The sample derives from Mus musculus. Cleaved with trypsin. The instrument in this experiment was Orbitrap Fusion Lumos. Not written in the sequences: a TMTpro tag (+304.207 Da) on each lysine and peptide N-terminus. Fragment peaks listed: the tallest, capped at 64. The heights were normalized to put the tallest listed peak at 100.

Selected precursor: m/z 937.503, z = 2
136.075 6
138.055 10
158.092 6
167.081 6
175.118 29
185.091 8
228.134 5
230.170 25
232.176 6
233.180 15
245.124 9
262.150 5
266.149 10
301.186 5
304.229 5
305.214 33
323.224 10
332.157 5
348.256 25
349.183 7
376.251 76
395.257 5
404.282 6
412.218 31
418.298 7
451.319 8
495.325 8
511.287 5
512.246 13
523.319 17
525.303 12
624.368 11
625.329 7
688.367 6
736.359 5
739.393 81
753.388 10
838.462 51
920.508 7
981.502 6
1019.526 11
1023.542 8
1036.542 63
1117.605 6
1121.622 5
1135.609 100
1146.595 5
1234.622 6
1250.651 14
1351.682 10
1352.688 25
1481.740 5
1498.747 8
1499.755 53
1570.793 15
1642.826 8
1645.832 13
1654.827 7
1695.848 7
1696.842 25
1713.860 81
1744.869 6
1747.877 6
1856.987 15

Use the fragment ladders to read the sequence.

From precursor m/z 937.503 and charge 2+, the neutral mass comes to 1872.991 Da.

Reading from the C-terminal end, the y series starts at water plus a proton (19.018):
y1 175.118: +156.100 = R
y2 262.150: +87.032 = S
y3 349.183: +87.033 = S
y4 512.246: +163.063 = Y
y5 625.329: +113.083 = L/I
y6 753.388: +128.059 = Q
y(n) 1036.542: +283.154 = a stretch that the mass alone does not identify
y(n) 1135.609: +99.067 = V
y(n) 1351.682: +216.073 = a gap (could be D + T, or E + S, in either order)
y(n) 1498.747: +147.065 = F
MH+ minus the last y ion: 375.25 = A with the terminal +304.21

The b series goes from the N-terminus, and its starting value is a proton (1.007):
b1 376.251: +375.244 = A with the terminal +304.21
b2 523.319: +147.068 = F
b3 624.368: +101.049 = T
b4 739.393: +115.025 = D
b5 838.462: +99.069 = V
b(n) 1121.622: +283.160 = a stretch that the mass alone does not identify

Result: AFTDV<283.160>QLYSSR, incomplete where a mass is shown. Read L as L or I.

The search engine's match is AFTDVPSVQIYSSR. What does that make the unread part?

283.160: PSV, 283.153 by calculation
Total: 1872.991 Da calculated, 1872.991 Da from the precursor.

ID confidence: 99%
Explained peaks: 1135.609: y10, 739.393: b4, 376.251: b1, 1036.542: y9, 838.462: b5, 305.214: whole tag, 412.218: internal-PSVQ, 175.118: y1, 348.256: a1, 523.319: b2, 512.246: y4, 525.303: internal-PSVQI, 624.368: b3, 1351.682: y12, 753.388: y6, 245.124: y2-NH3, 495.325: a2, 185.091: internal-PS, 1498.747: y13, 625.329: y5, 349.183: y3, 1117.605: y10-H2O, 167.081: internal-PS-H2O, 158.092: y1-NH3, 688.367: internal-PSVQIY, 136.075: Imm-Y, 262.150: y2, 228.134: internal-VQ, 332.157: y3-NH3, 736.359: y6-NH3, 1121.622: b8